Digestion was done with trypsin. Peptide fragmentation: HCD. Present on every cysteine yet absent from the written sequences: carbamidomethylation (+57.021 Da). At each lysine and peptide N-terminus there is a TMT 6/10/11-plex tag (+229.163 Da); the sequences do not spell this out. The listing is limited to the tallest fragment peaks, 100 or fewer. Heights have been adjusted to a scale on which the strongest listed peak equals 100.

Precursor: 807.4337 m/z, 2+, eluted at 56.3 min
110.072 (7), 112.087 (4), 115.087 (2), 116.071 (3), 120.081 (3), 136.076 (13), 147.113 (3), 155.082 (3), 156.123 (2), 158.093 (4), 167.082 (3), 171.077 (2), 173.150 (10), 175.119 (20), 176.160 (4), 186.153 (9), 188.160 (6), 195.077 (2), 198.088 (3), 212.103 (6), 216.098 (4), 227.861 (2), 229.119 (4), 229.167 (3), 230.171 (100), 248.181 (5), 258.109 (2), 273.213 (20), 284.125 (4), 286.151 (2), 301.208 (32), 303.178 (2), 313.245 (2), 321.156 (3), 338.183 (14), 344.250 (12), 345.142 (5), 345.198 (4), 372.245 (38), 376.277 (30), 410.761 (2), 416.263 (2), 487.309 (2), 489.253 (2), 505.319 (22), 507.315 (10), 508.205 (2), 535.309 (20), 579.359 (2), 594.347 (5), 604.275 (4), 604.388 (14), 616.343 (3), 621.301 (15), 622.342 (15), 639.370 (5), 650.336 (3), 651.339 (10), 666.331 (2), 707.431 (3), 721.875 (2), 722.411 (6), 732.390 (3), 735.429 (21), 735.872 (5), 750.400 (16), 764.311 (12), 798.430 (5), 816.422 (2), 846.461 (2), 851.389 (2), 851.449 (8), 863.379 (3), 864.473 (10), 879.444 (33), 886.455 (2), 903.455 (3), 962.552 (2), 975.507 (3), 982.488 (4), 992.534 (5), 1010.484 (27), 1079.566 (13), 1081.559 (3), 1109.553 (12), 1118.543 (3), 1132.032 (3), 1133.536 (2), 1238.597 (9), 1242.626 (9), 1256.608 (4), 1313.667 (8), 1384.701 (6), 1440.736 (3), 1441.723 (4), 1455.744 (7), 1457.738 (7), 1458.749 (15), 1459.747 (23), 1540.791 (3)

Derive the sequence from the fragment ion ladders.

For the precursor at m/z 807.4337 in charge state 2+, the neutral mass is 1612.853 Da.

y series, read from the C-terminus, beginning at water plus a proton (19.018):
y1 376.277: +357.259 = K(+229.16)
y2 505.319: +129.042 = E
y3 604.388: +99.069 = V
y4 735.429: +131.041 = M
y5 864.473: +129.044 = E
y6 992.534: +128.061 = Q
y7 1079.566: +87.032 = S
y8 1242.626: +163.060 = Y
y9 1313.667: +71.041 = A
From the final y ion to the full peptide (MH+): 300.19 = A with the terminal +229.16

b series read N-terminus first; origin at a proton (1.007):
b1 301.208: +300.201 = A with the terminal +229.16
b2 372.245: +71.037 = A
b3 535.309: +163.064 = Y
b4 622.342: +87.033 = S
b5 750.400: +128.058 = Q
b6 879.444: +129.044 = E
b7 1010.484: +131.040 = M
b8 1109.553: +99.069 = V
b9 1238.597: +129.044 = E
Final b -> MH+ less water: 357.25 = K(+229.16)

AAYSQEMVEK is the matched peptide, and its calculated mass is 1612.854 Da.

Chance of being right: 99%
Annotation: {"intact tag": 230.171, "b(2)": 372.245, "b(6)": 879.444, "b(1)": 301.208, "y(1)": 376.277, "b(7)": 1010.484, "y(2)": 505.319, "y(4)": 735.429, "a(1)": 273.213, "b(3)": 535.309, "b(5)": 750.400, "b(4)": 622.342, "y(3)": 604.388, "imm Y": 136.076, "y(7)": 1079.566, "a(2)": 344.250, "b(8)": 1109.553, "a(3)": 507.315, "y(5)": 864.473, "b(9)": 1238.597, "y(8)": 1242.626, "a(6)": 851.449, "y(9)": 1313.667, "int(SQE)": 345.142, "y(6)": 992.534, "prec-H2O²⁺": 798.430, "a(4)": 594.347, "int(SQ)": 216.098, "int(VE)": 229.119, "a(7)": 982.488, "int(SQ-H2O)": 198.088, "y(6)-NH3": 975.507, "a(8)": 1081.559, "b(5)-H2O": 732.390, "int(QE)": 258.109, "y(5)-H2O": 846.461, "y(2)-H2O": 487.309, "int(YSQE)": 508.205}